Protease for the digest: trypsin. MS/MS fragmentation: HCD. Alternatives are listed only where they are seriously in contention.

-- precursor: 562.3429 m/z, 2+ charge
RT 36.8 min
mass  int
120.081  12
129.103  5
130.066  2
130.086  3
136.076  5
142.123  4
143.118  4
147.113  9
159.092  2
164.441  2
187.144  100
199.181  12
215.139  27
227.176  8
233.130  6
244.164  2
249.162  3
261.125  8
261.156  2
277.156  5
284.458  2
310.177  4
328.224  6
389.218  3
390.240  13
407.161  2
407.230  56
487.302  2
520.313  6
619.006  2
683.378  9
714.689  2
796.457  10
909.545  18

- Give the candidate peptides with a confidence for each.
  TILIYIPYK, very high, 99%

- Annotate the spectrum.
  147.113 [y1], 310.177 [y2], 407.230 [y3], 520.313 [y4], 683.378 [y5], 796.457 [y6], 909.545 [y7], 215.139 [b2], 328.224 [b3], 129.103 [y1-H2O], 130.086 [y1-NH3], 389.218 [y3-H2O], 187.144 [a2], 199.181 [int(IL-CO)], 227.176 [int(IL)], 233.130 [int(PY-CO)], 249.162 [int(IY-CO)], 261.125 [int(PY)], 277.156 [int(IY)], 390.240 [int(LIY)], 136.076 [Y immonium]